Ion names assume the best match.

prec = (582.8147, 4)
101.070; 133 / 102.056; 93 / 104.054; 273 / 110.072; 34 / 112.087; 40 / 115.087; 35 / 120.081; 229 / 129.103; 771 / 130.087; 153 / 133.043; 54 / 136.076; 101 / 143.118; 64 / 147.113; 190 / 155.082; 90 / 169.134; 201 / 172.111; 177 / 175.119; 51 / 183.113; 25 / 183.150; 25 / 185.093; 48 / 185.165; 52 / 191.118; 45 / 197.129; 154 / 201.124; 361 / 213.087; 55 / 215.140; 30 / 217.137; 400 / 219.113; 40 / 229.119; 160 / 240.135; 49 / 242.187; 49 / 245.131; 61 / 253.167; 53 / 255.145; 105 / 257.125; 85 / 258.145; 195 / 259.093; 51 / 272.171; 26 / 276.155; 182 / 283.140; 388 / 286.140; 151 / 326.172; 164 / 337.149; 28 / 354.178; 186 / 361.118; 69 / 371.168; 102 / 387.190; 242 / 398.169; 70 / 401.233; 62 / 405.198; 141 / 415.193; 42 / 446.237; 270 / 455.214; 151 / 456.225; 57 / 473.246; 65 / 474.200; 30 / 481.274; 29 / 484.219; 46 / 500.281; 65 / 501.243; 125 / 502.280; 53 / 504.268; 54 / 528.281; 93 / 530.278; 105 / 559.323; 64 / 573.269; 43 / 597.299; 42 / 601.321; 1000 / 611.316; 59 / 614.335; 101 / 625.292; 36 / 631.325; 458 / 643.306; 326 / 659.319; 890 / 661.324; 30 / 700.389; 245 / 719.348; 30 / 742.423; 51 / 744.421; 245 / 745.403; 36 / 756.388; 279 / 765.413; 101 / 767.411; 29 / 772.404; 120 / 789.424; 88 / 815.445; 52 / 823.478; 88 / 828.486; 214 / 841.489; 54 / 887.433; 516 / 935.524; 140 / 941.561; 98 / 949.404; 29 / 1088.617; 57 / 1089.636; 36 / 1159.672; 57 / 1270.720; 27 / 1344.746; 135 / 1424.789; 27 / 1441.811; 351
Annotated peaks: 101.070: imm(Q) | 102.056: imm(E) | 104.054: imm(M) | 112.087: imm(R-NH3) | 120.081: imm(F) | 129.103: y1-H2O | 130.087: y1-NH3 | 147.113: y1 | 155.082: int. PG | 169.134: int. VP-CO | 185.093: int. DP-CO | 191.118: int. AF-CO | 197.129: int. VP | 201.124: int. ID-CO | 213.087: int. DP | 217.137: a2 | 219.113: int. AF | 229.119: int. ID | 242.187: int. IK | 245.131: b2 | 257.125: b4-NH3^2+ | 258.145: y2-H2O | 259.093: int. EE | 276.155: y2 | 283.140: int. PGQ | 326.172: int. IDP | 354.178: int. PGQA | 387.190: y3-H2O | 398.169: int. DPGQ | 401.233: b3 | 405.198: y3 | 415.193: int. REE | 455.214: int. EIDP | 481.274: y13^3+ | 501.243: int. PGQAF | 502.280: a4 | 504.268: y4 | 528.281: int. IREE | 530.278: b4 | 601.321: y5 | 614.335: int. PGQAFI | 631.325: a5 | 659.319: b5 | 700.389: y6 | 772.404: b6 | 828.486: y7 | 887.433: b7 | 941.561: y8 | 1159.672: y10 | 1270.720: y11-NH3 | 1344.746: y12 | 1424.789: y13-NH3 | 1441.811: y13
Best candidate: MIREEIDPGQAFIKVPVEEK
Confidence: 0.99
Matched intensity: 74%
Backbone bonds with an ion: 16 of 19
From protein: CoA-transferase subunit beta (gctB, A0A0B7GUQ3)
Neutral mass: 2327.230 Da

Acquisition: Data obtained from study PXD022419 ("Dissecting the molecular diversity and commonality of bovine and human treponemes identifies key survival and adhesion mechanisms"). The sample: material: cell pellet. For digestion, trypsin was used. Note that the instrument was Q Exactive.